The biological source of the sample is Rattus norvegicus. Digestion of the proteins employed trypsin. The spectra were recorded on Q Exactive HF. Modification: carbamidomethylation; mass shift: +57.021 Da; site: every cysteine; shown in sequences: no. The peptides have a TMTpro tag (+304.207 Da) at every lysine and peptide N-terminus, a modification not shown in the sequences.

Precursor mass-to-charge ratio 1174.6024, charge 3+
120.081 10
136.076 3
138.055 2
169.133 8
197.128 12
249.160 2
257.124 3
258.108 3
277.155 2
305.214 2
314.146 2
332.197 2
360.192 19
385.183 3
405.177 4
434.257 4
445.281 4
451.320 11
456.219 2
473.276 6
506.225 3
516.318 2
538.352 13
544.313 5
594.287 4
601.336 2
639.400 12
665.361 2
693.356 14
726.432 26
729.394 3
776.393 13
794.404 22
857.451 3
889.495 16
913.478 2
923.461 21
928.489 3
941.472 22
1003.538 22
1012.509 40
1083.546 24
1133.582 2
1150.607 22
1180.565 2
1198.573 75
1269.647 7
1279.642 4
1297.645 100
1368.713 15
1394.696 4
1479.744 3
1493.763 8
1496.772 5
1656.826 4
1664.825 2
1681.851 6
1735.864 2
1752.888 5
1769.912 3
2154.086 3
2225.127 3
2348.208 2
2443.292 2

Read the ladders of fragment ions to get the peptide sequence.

The precursor sits at m/z 1174.6024 with charge 3+, so the neutral mass is 3520.785 Da.

The y-ion series, read from the C-terminus, with a start of 19.018 (water plus a proton):
y1 451.320: +432.302 = K(+304.21)
y2 538.352: +87.032 = S
y3 639.400: +101.048 = T
y4 726.432: +87.032 = S
y5 889.495: +163.063 = Y
y6 1003.538: +114.043 = N
y7 1150.607: +147.069 = F
y9 1368.713: +218.106 = maybe A + F; order not shown
y10 1496.772: +128.059 = Q
y12 1681.851: +185.079 = maybe A + N, or G + Q; order not shown
y13 1752.888: +71.037 = A
Subtract the last y ion from the whole peptide (MH+): 1768.90 = residues left unassigned

b-ion ladder, read starting at the N-terminus, from a single proton (1.007):
b1 434.257: +433.250 = E with the terminal +304.21
b2 594.287: +160.030 = C(+57.02)
b3 693.356: +99.069 = V
b4 794.404: +101.048 = T
b5 941.472: +147.068 = F
b6 1012.509: +71.037 = A
b7 1083.546: +71.037 = A
b8 1198.573: +115.027 = D
b9 1297.645: +99.072 = V
b10 1394.696: +97.051 = P
b11 1493.763: +99.067 = V
b12 1656.826: +163.063 = Y
b13 1769.912: +113.086 = L/I
b? 2154.086: +384.174 = residues left unassigned
b? 2225.127: +71.041 = A

b 2225.127 plus y 1150.607 differs from the neutral mass plus two protons by 147.07 = F

What the steps support is ECVTFAADVPVYLA<gap 185.079>QAFFNYSTSK; they leave the rest open. Each L may be isoleucine.

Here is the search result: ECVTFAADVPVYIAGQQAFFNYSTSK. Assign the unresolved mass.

- GQ: calculated 185.080, observed 185.079
Total: 3520.783 Da calculated, 3520.785 Da from the precursor.

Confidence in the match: firm, 99%
Assignments:
mz,ion
451.320,y1
538.352,y2
639.400,y3
726.432,y4
889.495,y5
1003.538,y6
1150.607,y7
1368.713,y9
1496.772,y10
1681.851,y12
1752.888,y13
434.257,b1
594.287,b2
693.356,b3
794.404,b4
941.472,b5
1012.509,b6
1083.546,b7
1198.573,b8
1297.645,b9
1394.696,b10
1493.763,b11
1656.826,b12
1769.912,b13
2154.086,b17
2225.127,b18
1133.582,y7-NH3
1479.744,y10-NH3
1664.825,y12-NH3
1735.864,y13-NH3
776.393,b4-H2O
923.461,b5-H2O
1180.565,b8-H2O
1279.642,b9-H2O
665.361,a3
913.478,a5
1269.647,a9
169.133,int(VP-CO)
197.128,int(VP)
249.160,int(YI-CO)
257.124,int(QQ)
258.108,int(AAD)
277.155,int(YI)
314.146,int(GQQ)
360.192,int(PVY)
385.183,int(AGQQ)
405.177,int(FAAD)
473.276,int(PVYI)
544.313,int(PVYIA)
601.336,int(PVYIAG)
120.081,F immonium
136.076,Y immonium
305.214,tag ion